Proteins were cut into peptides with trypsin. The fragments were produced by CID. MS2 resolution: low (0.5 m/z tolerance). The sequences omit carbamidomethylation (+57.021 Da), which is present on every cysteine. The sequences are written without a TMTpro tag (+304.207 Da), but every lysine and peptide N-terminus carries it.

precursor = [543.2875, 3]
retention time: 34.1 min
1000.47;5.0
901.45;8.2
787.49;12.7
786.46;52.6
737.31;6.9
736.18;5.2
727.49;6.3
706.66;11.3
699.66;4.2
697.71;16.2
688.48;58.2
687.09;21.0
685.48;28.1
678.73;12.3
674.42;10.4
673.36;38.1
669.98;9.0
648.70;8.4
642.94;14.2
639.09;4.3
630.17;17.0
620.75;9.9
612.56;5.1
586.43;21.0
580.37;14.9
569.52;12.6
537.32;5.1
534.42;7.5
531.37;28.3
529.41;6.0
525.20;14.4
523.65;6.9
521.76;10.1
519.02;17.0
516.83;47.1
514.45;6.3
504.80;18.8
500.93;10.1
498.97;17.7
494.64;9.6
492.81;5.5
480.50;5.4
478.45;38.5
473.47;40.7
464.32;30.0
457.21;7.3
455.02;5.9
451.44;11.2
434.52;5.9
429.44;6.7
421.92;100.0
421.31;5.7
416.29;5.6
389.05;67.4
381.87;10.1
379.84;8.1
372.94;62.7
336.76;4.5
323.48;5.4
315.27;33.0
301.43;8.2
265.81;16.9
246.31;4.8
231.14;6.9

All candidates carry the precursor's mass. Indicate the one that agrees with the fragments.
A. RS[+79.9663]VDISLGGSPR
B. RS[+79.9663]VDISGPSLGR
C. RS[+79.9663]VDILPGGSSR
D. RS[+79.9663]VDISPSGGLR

A
Matched b and y ion counts: 16 for A, 14 for B, 12 for C and 13 for D.

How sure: 0.99
Fragment ions:
| m/z | ion |
|---|---|
| 416.29 | y4 |
| 473.47 | y5 |
| 673.36 | y7 |
| 786.46 | y8 |
| 901.45 | y9 |
| 451.44 | y9++ |
| 1000.47 | y10 |
| 500.93 | y10++ |
| 421.92 | b4++ |
| 478.45 | b5++ |
| 521.76 | b6++ |
| 265.81 | b2-H3PO4++ |
| 372.94 | b4-H3PO4++ |
| 429.44 | b5-H3PO4++ |
| 529.41 | b7-H3PO4++ |
| 569.52 | b7-H2O++ |
| 630.17 | b10-H3PO4++ |
| 669.98 | b10-H2O++ |
| 586.43 | y6 or b9-H3PO4++ |
| 678.73 | b11-H3PO4++ or b10++ |
| 674.42 | y7 M+1 |
| 787.49 | y8 M+1 |